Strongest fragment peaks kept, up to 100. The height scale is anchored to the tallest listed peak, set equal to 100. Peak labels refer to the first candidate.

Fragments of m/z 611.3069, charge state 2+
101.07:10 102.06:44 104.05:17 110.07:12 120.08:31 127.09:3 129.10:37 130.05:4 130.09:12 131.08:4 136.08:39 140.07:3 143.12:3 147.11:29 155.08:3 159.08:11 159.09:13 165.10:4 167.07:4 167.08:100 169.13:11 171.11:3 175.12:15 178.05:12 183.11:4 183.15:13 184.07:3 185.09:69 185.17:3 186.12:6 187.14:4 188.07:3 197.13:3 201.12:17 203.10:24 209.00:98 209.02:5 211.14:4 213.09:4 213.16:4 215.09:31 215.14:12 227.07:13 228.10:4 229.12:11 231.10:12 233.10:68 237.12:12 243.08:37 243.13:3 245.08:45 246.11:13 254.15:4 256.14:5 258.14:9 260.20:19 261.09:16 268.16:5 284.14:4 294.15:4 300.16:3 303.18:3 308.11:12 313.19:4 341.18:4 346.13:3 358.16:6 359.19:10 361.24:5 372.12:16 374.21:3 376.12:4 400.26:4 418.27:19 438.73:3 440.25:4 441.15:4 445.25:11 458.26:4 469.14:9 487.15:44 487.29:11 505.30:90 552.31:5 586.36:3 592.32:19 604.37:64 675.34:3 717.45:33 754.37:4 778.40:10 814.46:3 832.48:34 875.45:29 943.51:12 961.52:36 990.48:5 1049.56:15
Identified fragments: 147.11 y1, 260.20 y2, 361.24 y3, 418.27 y4, 505.30 y5, 604.37 y6, 717.45 y7, 832.48 y8, 961.52 y9, 261.09 b2, 129.10 y1-18, 130.09 y1-17, 400.26 y4-18, 487.29 y5-18, 586.36 y6-18, 814.46 y8-18, 943.51 y9-18, 243.08 b2-18, 372.12 b3-18, 487.15 b4-18, 102.06 a1, 233.10 a2, 228.10 int(SGT-18), 246.11 int(SGT), 358.16 int(EDL), 359.19 int(SGTL), 376.12 int(MED), 104.05 imm. M
Best hit: EMEDLVSGTLK
Posterior probability: 99%
Chemical formula: C51H88N12O20S
Monoisotopic mass: 1220.5959 Da
Mass error: +2.8 ppm
Share of listed intensity explained: 44%
Bond coverage: 9 of 10
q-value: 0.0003
Neutral mass: 1220.599 Da
Order not shown by the fragments: E1-M2

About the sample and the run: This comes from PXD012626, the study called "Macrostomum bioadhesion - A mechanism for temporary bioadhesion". Organism(s): Macrostomum lignano. Sample conditions: strain: DV1; material: tail tissue; extract: deglycosylated. Proteins were cut into peptides with trypsin. MS/MS on Q Exactive, fragmentation by HCD.